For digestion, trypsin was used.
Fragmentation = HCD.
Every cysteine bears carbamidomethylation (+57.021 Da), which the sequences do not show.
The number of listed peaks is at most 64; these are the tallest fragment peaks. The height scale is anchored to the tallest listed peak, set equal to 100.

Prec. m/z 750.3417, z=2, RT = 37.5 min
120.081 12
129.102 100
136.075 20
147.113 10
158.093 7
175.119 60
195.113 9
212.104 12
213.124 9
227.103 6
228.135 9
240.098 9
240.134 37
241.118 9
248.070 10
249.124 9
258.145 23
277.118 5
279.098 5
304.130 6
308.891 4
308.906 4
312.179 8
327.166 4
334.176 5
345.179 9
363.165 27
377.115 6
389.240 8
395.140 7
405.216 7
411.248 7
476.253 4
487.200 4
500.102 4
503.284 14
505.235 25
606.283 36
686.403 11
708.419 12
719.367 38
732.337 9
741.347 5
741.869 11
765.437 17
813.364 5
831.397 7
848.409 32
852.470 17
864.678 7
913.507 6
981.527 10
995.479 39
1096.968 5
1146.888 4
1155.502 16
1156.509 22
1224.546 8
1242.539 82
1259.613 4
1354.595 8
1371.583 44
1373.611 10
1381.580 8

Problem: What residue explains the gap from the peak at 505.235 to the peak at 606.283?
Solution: The step is 101.048; threonine (T) has residue mass 101.048 and matches it.

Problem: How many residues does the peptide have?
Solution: Residue count: 12.

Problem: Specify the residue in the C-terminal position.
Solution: It is arginine (R).

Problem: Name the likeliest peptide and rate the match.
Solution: KESCFELTSQDR
Certainty: confident

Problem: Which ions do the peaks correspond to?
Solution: y10 at 1242.539; y1 at 175.119; y11 at 1371.583; y8 at 995.479; y6 at 719.367; b2-H2O at 240.134; y5 at 606.283; y7 at 848.409; y4 at 505.235; b2 at 258.145; y9 isotope at 1156.509; y9 at 1155.502; imm(F) at 120.081; internal SC at 248.070; b3 at 345.179; internal FE-CO at 249.124; b2-NH3 at 241.118; y1-NH3 at 158.093; internal SCF at 395.140; internal ESC at 377.115; internal FE at 277.118; b3-H2O at 327.166; b4-H2O at 487.200

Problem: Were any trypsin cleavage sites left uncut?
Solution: Cleavage was missed after K1, for a total of 1.

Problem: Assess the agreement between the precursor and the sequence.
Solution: -2.2 ppm, based on a calculated m/z of 750.3434.

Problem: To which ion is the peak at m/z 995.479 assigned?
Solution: You are looking at y8 at m/z 995.479, which corresponds to the last 8 residues (FELTSQDR), charge 1+.